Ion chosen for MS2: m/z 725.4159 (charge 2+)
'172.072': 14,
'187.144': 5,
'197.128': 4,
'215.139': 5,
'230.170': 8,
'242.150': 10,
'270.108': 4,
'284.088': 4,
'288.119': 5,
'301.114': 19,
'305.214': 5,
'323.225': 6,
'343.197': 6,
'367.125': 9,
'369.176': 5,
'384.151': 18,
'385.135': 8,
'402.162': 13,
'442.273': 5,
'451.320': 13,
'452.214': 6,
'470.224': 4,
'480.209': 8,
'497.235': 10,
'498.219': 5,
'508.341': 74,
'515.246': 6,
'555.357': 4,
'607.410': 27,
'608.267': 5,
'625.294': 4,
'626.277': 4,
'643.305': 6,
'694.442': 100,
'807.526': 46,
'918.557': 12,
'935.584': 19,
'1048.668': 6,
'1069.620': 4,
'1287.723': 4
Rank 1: NGETLQISVGK[+304.2071] - near certain, 99%
Modified residues: a TMTpro tag on K11 | Molecular formula: C56[13C]7H109N15[15N]2O21 | Share of listed intensity explained: 87% | Bond coverage: 9 of 10 | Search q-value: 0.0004 | Protein match: Thioredoxin-related transmembrane protein 4 (Tmx4, G3V912) | Residues: 78-88 | Measured neutral mass: 1448.817 Da
Fragment assignments: 172.072 b2+, 187.144 int. TL-CO, 197.128 int. TL-H2O, 215.139 int. TL, 242.150 int. LQ, 270.108 int. GET-H2O, 284.088 b3-NH3+, 288.119 int. GET, 301.114 b3+, 305.214 intact tag, 343.197 int. TLQ, 384.151 b4-H2O+, 385.135 b4-NH3+, 402.162 b4+, 451.320 y1+, 497.235 b5-H2O+, 498.219 b5-NH3+, 508.341 y2+, 515.246 b5+, 607.410 y3+, 625.294 b6-H2O+, 626.277 b6-NH3+, 643.305 b6+, 694.442 y4+, 807.526 y5+, 918.557 y6-NH3+, 935.584 y6+, 1048.668 y7+

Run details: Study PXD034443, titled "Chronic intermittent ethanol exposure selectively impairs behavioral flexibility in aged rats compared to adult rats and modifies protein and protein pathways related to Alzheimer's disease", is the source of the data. This one is from Rattus norvegicus. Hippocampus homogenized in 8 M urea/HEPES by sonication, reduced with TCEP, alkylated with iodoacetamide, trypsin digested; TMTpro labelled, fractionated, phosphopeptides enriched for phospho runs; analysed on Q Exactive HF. Sample conditions: material: hippocampus; time: young adult (8 weeks old at start); tmt mix: ethanol gavage and water gavage rats; fraction: 19. Proteolysis was carried out with trypsin. The spectra were recorded on Q Exactive HF.